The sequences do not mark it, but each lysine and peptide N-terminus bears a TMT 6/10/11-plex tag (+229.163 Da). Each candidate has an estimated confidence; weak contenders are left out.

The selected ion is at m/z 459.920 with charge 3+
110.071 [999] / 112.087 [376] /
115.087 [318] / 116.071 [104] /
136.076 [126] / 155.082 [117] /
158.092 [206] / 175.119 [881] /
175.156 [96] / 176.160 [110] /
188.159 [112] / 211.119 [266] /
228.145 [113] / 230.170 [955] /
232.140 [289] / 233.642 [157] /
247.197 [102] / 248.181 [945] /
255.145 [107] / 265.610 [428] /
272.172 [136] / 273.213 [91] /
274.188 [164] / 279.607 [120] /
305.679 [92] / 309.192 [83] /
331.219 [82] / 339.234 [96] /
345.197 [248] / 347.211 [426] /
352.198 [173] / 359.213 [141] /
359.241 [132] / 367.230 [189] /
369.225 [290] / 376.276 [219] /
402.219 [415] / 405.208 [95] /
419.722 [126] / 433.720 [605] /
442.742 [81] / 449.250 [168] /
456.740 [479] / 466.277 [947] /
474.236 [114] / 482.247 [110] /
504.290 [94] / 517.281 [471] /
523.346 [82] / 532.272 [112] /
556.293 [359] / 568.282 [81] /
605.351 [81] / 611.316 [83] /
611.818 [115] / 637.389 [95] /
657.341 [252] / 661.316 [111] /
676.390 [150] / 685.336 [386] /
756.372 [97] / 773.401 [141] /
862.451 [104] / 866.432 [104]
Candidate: DGPGEARPPPR
Assignment confidence: confident
Elemental formula: C56[13C]4H97N18[15N]O18 | Calculated monoisotopic mass: 1376.7364 Da | Matched intensity: 52% | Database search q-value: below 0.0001 | Protein's organism: Homo sapiens
Marked peaks:
112.09,R-NH3 immonium
155.08,int. GP
158.09,y1-NH3
175.12,y1
228.15,int. AR
230.17,tag ion
233.64,y4 2+
255.15,y2-NH3
272.17,y2
345.20,b1
347.21,y6 2+
352.20,y3-NH3
369.23,y3
402.22,b2
449.25,y4-NH3
456.74,b7 2+
466.28,y4
517.28,y10 2+
556.29,b4
605.35,y5-NH3
657.34,a5
676.39,y6-NH3
685.34,b5
756.37,b6
862.45,y8-NH3

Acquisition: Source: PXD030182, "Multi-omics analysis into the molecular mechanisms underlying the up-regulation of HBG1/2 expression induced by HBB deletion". The biological source of the sample is Homo sapiens. Conditions of this sample: strain: HUDEP2; material: cells; mixed conditions: wild type and HBB knockout. Digestion protease: trypsin. Setup: LTQ Orbitrap, HCD.